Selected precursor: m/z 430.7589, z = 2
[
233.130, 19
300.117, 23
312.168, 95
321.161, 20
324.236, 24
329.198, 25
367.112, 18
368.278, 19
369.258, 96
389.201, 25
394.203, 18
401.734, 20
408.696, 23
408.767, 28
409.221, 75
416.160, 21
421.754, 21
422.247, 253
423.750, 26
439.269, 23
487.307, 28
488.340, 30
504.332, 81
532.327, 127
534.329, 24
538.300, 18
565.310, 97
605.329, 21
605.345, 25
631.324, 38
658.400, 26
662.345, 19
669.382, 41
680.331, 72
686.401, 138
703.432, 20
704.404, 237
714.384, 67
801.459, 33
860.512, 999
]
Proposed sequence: RVIYPGR, probability 0.98
Mods: none
Formula: C39H65N13O9
Share of listed intensity explained: 71%
Backbone bonds with an ion: 5 of 6
Protein: O-succinylhomoserine sulfhydrylase (metZ, Q57F53)
Order not shown by the fragments: P5-G6
Identified fragments: 860.51 = p | 422.25 = p-NH3++ | 704.40 = y6 | 686.40 = b6 | 532.33 = b4 | 369.26 = b3 | 312.17 = y3-NH3 | 504.33 = a4 | 669.38 = b6-NH3 | 329.20 = y3 | 605.35 = y5 | 421.75 = p-H2O++

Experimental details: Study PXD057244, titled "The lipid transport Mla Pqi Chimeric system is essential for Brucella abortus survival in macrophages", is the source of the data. Biological source: Brucella abortus. Sample conditions: material: cell lysate; extract: Strep-tag affinity pull-down of MpcA (MagStrep XT beads). Enzymatic digestion was performed using trypsin. Tandem mass spectra were obtained on timsTOF Pro.